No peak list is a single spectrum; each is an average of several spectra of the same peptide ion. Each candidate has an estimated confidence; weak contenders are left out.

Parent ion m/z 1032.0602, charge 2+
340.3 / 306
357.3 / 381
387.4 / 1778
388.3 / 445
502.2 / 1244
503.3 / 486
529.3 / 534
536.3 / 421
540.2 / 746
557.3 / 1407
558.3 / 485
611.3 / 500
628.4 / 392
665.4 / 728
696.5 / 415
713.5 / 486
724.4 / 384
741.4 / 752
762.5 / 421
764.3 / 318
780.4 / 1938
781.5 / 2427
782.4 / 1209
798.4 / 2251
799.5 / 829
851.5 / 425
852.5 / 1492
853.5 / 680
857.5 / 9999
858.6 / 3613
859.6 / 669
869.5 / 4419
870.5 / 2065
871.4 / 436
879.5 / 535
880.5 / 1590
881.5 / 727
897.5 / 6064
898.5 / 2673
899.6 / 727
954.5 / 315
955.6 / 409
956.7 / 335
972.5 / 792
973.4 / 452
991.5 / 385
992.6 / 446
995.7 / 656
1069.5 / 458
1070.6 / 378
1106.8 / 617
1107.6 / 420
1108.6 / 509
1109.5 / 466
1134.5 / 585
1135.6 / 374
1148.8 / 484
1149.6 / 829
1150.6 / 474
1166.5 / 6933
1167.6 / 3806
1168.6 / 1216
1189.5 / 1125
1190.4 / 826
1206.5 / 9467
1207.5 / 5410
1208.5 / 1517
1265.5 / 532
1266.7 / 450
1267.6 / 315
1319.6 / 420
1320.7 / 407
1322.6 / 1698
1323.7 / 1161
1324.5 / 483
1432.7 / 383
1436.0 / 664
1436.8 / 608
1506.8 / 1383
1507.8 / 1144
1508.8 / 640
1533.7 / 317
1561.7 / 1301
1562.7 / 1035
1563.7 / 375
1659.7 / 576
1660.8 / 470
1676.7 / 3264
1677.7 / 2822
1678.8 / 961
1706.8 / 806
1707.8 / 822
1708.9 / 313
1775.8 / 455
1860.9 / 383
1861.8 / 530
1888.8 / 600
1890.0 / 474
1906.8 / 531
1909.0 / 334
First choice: RAEAEALGVPPDLIEDVLR
Confidence in the match: 99%
Mods: none
Monoisotopic mass: 2062.1059 Da
Matched intensity: 75%
Fragment ions:
387.4  y3
502.2  y4
857.5  y7
972.5  y8
1069.5  y9
1166.5  y10
1265.5  y11
1322.6  y12
1506.8  y14
1706.8  y16
1906.8  y18
357.3  b3
557.3  b5
628.4  b6
741.4  b7
798.4  b8
897.5  b9
1206.5  b12
1319.6  b13
1432.7  b14
1561.7  b15
1676.7  b16
1775.8  b17
954.5  y8-H2O
1149.6  y10-NH3
540.2  b5-NH3
611.3  b6-NH3
724.4  b7-NH3
780.4  b8-H2O
880.5  b9-NH3
1189.5  b12-NH3
1659.7  b16-NH3
529.3  a5
1860.9  a18
781.5  b15++ or b8-NH3
388.3  y3 iso1
503.3  y4 iso1
558.3  b5 iso1
799.5  b8 iso1
858.6  y7 iso1
881.5  b9-NH3 iso1
898.5  b9 iso1
973.4  y8 iso1
1070.6  y9 iso1
1150.6  y10-NH3 iso1
1167.6  y10 iso1
1190.4  b12-NH3 iso1
1207.5  b12 iso1
1266.7  y11 iso1
1320.7  b13 iso1
1323.7  y12 iso1
1507.8  y14 iso1
1562.7  b15 iso1
1660.8  b16-NH3 iso1
1677.7  b16 iso1
1707.8  y16 iso1

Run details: organism=Escherichia coli. Peptides were fragmented with CID. Low-resolution MS/MS; allow 0.5 m/z on fragment masses.